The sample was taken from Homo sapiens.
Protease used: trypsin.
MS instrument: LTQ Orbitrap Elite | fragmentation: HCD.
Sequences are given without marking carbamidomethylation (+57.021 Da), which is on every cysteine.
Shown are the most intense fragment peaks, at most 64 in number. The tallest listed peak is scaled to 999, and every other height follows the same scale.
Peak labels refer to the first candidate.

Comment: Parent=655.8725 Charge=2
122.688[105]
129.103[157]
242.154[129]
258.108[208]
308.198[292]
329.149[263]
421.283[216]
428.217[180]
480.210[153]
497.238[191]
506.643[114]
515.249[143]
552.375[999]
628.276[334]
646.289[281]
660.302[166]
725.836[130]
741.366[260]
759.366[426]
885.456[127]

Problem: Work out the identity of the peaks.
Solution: 552.375 is y5+ | 258.108 is b2+ +QE | 329.149 is b3+ +A | 428.217 is b4+ +V | 515.249 is b5+ +S | 646.289 is b6+ +M | 759.366 is b7+ +I | 497.238 is b5-H2O+ | 628.276 is b6-H2O+ | 741.366 is b7-H2O+ | 308.198 is int(IPP) | 421.283 is int(IPPL)

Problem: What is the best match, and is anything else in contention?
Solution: QEAVSMIPPLLL
Chance of being right: 99%
Alternatives: none